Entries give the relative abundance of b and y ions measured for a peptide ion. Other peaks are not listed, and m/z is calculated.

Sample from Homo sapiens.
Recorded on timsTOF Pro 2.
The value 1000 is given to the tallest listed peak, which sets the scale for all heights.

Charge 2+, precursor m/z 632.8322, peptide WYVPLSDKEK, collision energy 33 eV
```text
peak 350.150 464 (b2)
peak 404.250 333 (y3)
peak 449.218 108 (b3)
peak 519.277 55 (y4)
peak 606.309 84 (y5)
peak 659.355 72 (b5)
peak 719.393 150 (y6)
peak 816.446 1000 (y7)
peak 861.414 158 (b7)
peak 915.515 481 (y8)
peak 1078.578 27 (y9)
peak 1118.552 80 (b9)
```

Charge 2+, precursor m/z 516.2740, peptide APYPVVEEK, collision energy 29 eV
```text
peak 276.155 85 (y2)
peak 332.160 134 (b3)
peak 405.198 106 (y3)
peak 429.213 108 (b4)
peak 504.266 126 (y4)
peak 528.282 117 (b5)
peak 603.335 55 (y5)
peak 627.350 55 (b6)
peak 700.388 1000 (y6)
peak 756.393 113 (b7)
peak 863.451 264 (y7)
peak 885.435 141 (b8)
peak 960.504 126 (y8)
```

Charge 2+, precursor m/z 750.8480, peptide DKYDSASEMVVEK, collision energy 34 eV
```text
peak 375.224 116 (y3)
peak 407.193 1000 (b3)
peak 474.292 488 (y4)
peak 522.219 128 (b4)
peak 605.333 582 (y5)
peak 609.251 640 (b5)
peak 680.289 151 (b6)
peak 821.407 419 (y7)
peak 892.444 872 (y8)
peak 979.477 291 (y9)
peak 1094.503 326 (y10)
peak 1225.541 337 (b11)
peak 1257.567 267 (y11)
```

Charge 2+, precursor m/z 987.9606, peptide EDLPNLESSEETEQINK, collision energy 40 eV
```text
peak 261.156 707 (y2)
peak 358.161 657 (b3)
peak 374.240 283 (y3)
peak 455.214 535 (b4)
peak 502.298 950 (y4)
peak 569.257 1000 (b5)
peak 631.341 535 (y5)
peak 682.341 364 (b6)
peak 732.389 414 (y6)
peak 811.383 1000 (b7)
peak 861.431 212 (y7)
peak 898.415 333 (b8)
peak 985.447 303 (b9)
peak 990.474 576 (y8)
peak 1077.506 344 (y9)
peak 1164.538 455 (y10)
peak 1293.580 424 (y11)
peak 1601.681 293 (b14)
peak 1617.760 232 (y14)
```

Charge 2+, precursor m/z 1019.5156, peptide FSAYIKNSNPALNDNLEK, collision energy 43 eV
```text
peak 503.282 396 (y4)
peak 710.387 500 (b6)
peak 732.352 811 (y6)
peak 824.430 948 (b7)
peak 845.436 621 (y7)
peak 911.462 1000 (b8)
peak 1013.526 379 (y9)
peak 1127.569 172 (y10)
peak 1193.595 448 (b11)
peak 1214.601 483 (y11)
peak 1328.644 448 (y12)
peak 1535.749 431 (b14)
```

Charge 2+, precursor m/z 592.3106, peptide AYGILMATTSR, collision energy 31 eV
```text
peak 235.108 78 (b2)
peak 262.151 43 (y2)
peak 292.129 121 (b3)
peak 363.199 45 (y3)
peak 405.213 14 (b4)
peak 464.246 94 (y4)
peak 518.297 101 (b5)
peak 535.283 240 (y5)
peak 649.338 50 (b6)
peak 666.324 1000 (y6)
peak 779.408 853 (y7)
peak 892.492 76 (y8)
peak 922.470 65 (b9)
peak 949.514 275 (y9)
```

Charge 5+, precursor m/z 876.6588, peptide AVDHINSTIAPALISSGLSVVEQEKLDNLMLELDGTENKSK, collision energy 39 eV
```text
peak 286.140 745 (b3)
peak 536.283 266 (b5)
peak 595.812 511 (b12^2+)
peak 650.326 383 (b6)
peak 652.354 894 (b13^2+)
peak 708.896 596 (b14^2+)
peak 737.358 585 (b7)
peak 763.394 511 (y7)
peak 838.405 649 (b8)
peak 878.421 117 (y8)
peak 910.459 542 (y16^2+)
peak 924.497 521 (b19^2+)
peak 951.489 724 (b9)
peak 974.506 755 (y17^2+)
peak 1022.527 1000 (b10)
peak 1119.579 521 (b11)
peak 1120.548 468 (y10)
peak 1233.632 223 (y11)
peak 1303.700 106 (b13)
peak 1366.705 447 (y24^2+)
peak 1482.248 223 (y27^2+)
```

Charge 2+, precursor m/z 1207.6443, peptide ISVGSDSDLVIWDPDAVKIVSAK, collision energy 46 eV
```text
peak 517.334 780 (y5)
peak 761.331 1000 (b8)
peak 874.415 373 (b9)
peak 973.484 441 (b10)
peak 1027.615 508 (y10)
peak 1086.568 712 (b11)
peak 1142.642 373 (y11)
peak 1272.647 780 (b12)
peak 1328.721 678 (y12)
```

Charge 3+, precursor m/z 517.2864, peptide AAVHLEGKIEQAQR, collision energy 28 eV
```text
peak 379.209 223 (b4)
peak 465.262 313 (y8^2+)
peak 492.293 440 (b5)
peak 502.273 639 (y4)
peak 524.793 705 (b10^2+)
peak 529.783 464 (y9^2+)
peak 586.325 452 (y10^2+)
peak 588.822 404 (b11^2+)
peak 621.336 259 (b6)
peak 624.341 283 (b12^2+)
peak 631.316 855 (y5)
peak 654.855 1000 (y11^2+)
peak 678.357 247 (b7)
peak 688.370 404 (b13^2+)
peak 704.389 434 (y12^2+)
peak 744.400 313 (y6)
peak 806.452 271 (b8)
peak 929.516 524 (y8)
peak 1058.559 458 (y9)
```

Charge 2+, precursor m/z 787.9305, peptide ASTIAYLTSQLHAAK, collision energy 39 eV
```text
peak 260.124 563 (b3)
peak 373.208 622 (b4)
peak 426.246 660 (y4)
peak 444.245 330 (b5)
peak 539.330 534 (y5)
peak 607.309 466 (b6)
peak 667.389 505 (y6)
peak 720.393 427 (b7)
peak 754.421 1000 (y7)
peak 821.440 534 (b8)
peak 855.468 515 (y8)
peak 908.472 252 (b9)
peak 968.552 757 (y9)
peak 1036.531 456 (b10)
peak 1131.616 602 (y10)
peak 1202.653 194 (y11)
peak 1357.711 515 (b13)
```

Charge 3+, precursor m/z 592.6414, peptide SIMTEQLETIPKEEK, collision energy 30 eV
```text
peak 276.155 105 (y2)
peak 332.164 105 (b3)
peak 405.198 71 (y3)
peak 433.212 109 (b4)
peak 487.264 30 (y8^2+)
peak 533.293 153 (y4)
peak 543.806 196 (y9^2+)
peak 607.835 66 (y10^2+)
peak 630.346 467 (y5)
peak 672.356 262 (y11^2+)
peak 690.313 114 (b6)
peak 722.880 722 (y12^2+)
peak 743.430 285 (y6)
peak 788.400 1000 (y13^2+)
peak 815.406 200 (b14^2+)
peak 844.477 239 (y7)
peak 932.439 59 (b8)
peak 973.520 271 (y8)
peak 1086.604 132 (y9)
peak 1214.663 84 (y10)
peak 1343.705 182 (y11)
```

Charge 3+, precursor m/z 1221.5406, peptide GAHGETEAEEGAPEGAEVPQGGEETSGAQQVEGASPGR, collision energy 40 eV
```text
peak 682.279 393 (b7)
peak 861.366 1000 (b18^2+)
peak 971.448 438 (y20^2+)
peak 1011.401 798 (b10)
peak 1068.423 551 (b11)
peak 1139.460 629 (b12)
peak 1262.581 461 (y26^2+)
peak 1493.614 483 (b16)
peak 1624.198 540 (b34^2+)
```

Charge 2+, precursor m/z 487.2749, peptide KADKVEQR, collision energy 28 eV
```text
peak 315.166 1000 (b3)
peak 531.289 308 (y4)
peak 659.383 936 (y5)
peak 774.410 359 (y6)
peak 799.431 308 (b7)
peak 845.448 372 (y7)
```